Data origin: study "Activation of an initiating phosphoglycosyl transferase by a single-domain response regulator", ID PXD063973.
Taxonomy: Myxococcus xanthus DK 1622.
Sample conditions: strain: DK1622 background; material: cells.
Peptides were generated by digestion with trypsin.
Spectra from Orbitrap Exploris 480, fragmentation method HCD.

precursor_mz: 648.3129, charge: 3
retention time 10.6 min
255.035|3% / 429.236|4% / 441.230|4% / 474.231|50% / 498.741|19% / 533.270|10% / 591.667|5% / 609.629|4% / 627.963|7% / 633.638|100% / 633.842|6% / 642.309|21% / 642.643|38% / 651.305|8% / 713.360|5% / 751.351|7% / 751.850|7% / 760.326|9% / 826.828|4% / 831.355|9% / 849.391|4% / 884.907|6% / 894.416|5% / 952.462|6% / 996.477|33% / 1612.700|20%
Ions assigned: 441.230 is b9²⁺ | 474.231 is y8²⁺ | 498.741 is b10²⁺ | 642.309 is b6 | 642.643 is parent-NH3³⁺ | 651.305 is y12²⁺ | 713.360 is b7 | 751.351 is y14²⁺ | 751.850 is y14²⁺ iso1 | 760.326 is y6-NH3 | 831.355 is y7-NH3 | 884.907 is b17²⁺ | 996.477 is b10 | 1612.700 is b16
Leading candidate: TPSRAEAPADVASEDDRR
Probability: 0.90
Modified residues: none; Chemical formula: C77H127N27O32; Monoisotopic mass: 1941.9140 Da; Precursor error: +1.5 ppm; Intensity explained: 60%; Backbone bonds with an ion: 7 of 17; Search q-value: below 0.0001